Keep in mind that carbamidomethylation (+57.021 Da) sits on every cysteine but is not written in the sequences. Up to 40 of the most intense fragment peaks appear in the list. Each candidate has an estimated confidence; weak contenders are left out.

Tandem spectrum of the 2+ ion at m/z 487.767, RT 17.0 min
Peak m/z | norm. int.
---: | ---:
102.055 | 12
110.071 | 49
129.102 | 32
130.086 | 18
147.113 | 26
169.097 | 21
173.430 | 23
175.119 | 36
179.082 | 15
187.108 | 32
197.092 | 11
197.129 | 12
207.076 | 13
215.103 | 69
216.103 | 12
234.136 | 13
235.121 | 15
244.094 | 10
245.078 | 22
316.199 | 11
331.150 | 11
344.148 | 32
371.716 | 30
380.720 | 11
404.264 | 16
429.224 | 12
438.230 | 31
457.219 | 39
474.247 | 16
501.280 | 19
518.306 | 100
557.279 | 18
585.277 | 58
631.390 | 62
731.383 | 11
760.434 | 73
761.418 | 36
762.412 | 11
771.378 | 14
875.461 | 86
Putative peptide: VDEINTKR (prob. 99%)
Mods: none; Chemical formula: C40H71N13O15; Monoisotopic mass: 973.5193 Da; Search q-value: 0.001; Protein's organism: Fusobacterium nucleatum; Precursor neutral mass: 973.519 Da; Termini: one end was not made by the enzyme
Matched peaks:
  518.306 y4
  875.461 y7
  760.434 y6
  215.103 b2
  631.390 y5
  175.119 y1
  187.108 a2
  344.148 b3
  438.230 y7 2+
  371.716 y6-H2O 2+
  245.078 internal-DE
  501.280 y4-NH3
  404.264 y3
  102.055 immonium E
  429.224 y7-H2O 2+
  380.720 y6 2+
  316.199 y5 2+
  197.092 b2-H2O

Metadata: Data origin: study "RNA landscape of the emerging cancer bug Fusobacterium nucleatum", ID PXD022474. The sample comes from Fusobacterium nucleatum subsp. nucleatum ATCC 23726. The sample: strain: ATCC 23726. Digestion protease: trypsin. Fragment spectra were generated by HCD and measured on Orbitrap Fusion.